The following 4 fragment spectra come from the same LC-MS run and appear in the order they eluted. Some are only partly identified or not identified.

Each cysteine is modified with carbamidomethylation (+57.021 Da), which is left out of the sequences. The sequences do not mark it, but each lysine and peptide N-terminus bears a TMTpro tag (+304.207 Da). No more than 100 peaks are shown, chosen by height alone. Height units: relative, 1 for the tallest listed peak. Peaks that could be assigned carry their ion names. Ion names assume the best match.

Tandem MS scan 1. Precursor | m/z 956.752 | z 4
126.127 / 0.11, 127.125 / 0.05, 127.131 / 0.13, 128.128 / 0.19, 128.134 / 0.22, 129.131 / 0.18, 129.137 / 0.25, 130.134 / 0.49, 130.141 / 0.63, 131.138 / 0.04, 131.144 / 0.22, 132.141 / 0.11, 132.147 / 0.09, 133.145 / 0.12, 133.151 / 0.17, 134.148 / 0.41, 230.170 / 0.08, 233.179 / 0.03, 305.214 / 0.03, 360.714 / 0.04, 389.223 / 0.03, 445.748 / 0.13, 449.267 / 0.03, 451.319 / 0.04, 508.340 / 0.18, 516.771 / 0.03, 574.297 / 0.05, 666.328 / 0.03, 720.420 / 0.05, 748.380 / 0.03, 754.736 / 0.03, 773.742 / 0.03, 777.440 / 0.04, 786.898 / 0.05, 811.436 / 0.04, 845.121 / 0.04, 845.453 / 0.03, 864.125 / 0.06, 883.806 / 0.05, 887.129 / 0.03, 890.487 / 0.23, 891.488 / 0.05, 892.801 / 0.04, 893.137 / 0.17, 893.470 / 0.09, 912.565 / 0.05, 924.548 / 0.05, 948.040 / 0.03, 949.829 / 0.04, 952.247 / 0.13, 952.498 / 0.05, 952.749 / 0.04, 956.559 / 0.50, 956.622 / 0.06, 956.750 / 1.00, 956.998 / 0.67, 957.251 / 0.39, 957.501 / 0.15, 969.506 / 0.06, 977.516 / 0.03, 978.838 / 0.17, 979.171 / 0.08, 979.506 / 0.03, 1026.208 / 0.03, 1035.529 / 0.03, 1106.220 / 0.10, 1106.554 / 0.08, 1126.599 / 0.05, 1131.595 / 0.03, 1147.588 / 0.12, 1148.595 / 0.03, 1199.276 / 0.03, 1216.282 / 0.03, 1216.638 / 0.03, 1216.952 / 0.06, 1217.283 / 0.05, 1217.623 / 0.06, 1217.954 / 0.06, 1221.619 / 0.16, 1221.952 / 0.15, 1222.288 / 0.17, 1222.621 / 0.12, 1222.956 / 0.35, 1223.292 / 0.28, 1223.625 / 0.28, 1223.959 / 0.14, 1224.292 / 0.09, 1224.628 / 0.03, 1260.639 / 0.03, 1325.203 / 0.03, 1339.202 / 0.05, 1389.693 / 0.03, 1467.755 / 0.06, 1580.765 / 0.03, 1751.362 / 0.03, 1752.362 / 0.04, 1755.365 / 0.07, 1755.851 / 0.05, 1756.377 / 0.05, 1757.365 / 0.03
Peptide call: no peptide assigned
Neutral mass: 3822.979 Da

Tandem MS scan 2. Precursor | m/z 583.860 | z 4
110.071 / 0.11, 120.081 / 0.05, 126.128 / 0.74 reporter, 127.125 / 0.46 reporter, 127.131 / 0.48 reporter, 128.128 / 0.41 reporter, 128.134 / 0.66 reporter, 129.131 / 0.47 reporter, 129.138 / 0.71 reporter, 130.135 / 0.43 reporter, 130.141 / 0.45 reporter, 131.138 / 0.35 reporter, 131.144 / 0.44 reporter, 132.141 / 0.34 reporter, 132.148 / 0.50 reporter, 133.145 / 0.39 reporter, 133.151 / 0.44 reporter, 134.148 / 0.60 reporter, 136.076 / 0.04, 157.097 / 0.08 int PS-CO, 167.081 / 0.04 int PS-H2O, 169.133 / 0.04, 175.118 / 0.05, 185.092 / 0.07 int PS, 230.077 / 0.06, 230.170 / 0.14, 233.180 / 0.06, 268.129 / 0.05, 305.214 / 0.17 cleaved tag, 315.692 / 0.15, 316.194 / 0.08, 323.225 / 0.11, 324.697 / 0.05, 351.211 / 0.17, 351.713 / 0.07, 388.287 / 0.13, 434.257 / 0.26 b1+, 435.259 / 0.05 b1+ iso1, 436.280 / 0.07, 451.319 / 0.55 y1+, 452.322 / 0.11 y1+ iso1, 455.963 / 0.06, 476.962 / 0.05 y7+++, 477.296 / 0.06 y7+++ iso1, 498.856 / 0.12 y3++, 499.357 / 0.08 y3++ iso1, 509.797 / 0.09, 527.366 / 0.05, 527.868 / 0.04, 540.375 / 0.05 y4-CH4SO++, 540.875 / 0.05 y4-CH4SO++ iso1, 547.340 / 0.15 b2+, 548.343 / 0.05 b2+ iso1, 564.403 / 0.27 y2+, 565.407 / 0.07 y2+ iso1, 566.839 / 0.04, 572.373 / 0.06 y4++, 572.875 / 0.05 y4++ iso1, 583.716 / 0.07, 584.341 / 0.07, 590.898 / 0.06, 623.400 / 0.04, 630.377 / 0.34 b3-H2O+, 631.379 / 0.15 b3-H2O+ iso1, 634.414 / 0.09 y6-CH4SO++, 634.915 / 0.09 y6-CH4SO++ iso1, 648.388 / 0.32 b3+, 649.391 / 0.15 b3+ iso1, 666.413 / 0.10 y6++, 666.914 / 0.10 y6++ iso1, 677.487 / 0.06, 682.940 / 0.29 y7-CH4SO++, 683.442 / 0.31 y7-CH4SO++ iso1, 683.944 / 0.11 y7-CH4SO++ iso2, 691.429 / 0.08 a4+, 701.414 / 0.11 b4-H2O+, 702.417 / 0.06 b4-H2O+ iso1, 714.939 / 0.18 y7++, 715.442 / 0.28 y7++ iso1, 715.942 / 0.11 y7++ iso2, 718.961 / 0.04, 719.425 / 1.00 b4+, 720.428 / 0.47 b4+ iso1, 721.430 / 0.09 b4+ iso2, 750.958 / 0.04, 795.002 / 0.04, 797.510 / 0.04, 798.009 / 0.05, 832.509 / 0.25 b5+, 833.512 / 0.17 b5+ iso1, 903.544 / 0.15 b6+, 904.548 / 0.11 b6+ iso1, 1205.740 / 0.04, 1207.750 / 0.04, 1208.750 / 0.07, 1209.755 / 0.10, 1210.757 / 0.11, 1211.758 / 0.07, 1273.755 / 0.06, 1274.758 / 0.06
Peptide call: EITALAPSTM[Oxidation]KIK picked at isotope +1 99%
Monoisotopic mass: 2330.4065 Da
Neutral mass: 2331.411 Da (M+1 peak)

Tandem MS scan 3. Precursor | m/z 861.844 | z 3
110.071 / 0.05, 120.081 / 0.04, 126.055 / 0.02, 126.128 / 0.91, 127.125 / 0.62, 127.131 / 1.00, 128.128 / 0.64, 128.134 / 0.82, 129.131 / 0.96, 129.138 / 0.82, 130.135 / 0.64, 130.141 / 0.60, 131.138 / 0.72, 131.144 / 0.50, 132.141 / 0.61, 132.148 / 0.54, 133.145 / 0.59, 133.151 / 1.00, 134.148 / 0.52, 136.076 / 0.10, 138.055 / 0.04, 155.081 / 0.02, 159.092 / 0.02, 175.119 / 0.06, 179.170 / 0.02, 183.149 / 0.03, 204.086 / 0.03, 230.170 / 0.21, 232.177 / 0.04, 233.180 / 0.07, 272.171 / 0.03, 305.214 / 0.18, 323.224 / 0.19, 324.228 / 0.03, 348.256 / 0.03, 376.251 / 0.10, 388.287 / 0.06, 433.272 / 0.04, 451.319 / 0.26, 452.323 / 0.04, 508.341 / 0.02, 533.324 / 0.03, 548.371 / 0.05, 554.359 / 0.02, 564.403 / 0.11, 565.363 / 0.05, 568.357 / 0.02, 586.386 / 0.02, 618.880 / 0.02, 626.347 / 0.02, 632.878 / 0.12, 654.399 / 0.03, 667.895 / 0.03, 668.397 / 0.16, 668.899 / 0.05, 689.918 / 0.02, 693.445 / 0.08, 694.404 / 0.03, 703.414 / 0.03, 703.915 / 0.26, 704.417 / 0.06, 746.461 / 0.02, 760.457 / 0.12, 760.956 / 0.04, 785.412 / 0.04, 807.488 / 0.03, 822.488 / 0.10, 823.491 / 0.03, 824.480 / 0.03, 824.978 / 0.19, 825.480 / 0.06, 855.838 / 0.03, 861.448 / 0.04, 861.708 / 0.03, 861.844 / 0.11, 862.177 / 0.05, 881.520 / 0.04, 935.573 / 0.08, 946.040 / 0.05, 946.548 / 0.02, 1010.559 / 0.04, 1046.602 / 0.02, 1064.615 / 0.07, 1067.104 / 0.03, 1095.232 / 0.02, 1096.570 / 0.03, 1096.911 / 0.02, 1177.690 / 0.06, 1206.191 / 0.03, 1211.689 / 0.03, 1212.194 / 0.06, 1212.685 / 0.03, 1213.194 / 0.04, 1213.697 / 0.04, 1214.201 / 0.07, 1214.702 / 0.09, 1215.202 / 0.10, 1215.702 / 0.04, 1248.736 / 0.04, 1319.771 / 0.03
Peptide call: no confident match
Neutral mass: 2582.510 Da

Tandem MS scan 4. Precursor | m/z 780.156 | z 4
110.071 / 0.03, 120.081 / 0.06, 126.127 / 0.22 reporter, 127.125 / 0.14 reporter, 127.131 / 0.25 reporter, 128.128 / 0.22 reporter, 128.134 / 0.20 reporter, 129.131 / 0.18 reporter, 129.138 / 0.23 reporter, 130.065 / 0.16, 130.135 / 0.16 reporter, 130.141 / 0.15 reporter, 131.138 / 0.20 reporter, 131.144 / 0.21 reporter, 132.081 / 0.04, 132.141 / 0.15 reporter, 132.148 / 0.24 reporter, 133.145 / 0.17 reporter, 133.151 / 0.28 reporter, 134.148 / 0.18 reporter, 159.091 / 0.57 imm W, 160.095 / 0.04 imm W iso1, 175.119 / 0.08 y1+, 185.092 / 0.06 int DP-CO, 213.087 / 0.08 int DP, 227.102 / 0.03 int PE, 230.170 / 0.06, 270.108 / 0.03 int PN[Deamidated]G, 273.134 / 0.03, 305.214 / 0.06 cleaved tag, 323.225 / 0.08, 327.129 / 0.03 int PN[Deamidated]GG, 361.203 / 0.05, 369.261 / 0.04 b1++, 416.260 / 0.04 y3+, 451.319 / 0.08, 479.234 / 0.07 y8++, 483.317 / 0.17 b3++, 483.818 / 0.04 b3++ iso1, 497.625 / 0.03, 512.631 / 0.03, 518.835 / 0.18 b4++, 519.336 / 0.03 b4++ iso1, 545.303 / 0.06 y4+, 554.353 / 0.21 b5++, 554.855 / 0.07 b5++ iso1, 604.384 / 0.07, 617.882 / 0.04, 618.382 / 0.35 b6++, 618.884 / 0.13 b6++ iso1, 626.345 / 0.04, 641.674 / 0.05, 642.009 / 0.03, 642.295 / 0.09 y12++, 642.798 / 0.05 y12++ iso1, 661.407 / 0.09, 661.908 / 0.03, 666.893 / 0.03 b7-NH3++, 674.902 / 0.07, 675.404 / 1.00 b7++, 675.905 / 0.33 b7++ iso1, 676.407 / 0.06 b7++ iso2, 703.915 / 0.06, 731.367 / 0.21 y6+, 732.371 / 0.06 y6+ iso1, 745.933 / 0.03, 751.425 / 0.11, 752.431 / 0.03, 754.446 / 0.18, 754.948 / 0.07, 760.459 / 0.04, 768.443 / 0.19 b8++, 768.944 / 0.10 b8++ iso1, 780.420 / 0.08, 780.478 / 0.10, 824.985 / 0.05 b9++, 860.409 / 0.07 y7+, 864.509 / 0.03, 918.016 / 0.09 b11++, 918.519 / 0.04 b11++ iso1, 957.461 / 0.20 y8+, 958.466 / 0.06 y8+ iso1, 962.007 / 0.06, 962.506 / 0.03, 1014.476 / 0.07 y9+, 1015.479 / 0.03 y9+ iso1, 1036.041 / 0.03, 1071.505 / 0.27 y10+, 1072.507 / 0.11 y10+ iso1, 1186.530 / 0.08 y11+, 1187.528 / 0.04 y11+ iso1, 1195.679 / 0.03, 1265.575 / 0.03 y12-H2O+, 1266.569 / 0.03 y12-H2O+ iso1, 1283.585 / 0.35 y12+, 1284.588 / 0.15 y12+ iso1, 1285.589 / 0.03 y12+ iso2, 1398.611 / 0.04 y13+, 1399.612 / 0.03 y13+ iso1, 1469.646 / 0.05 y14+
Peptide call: KIDAAQNWLADPN[Deamidated]GGPEGEEQIR 99%
Monoisotopic mass: 3116.6024 Da
Protein's organism: Homo sapiens
Neutral mass: 3116.595 Da

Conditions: Material from Homo sapiens was analysed. Digestion of the proteins employed trypsin. The peptide ions were fragmented by HCD; the mass spectrometer was Orbitrap Exploris 480.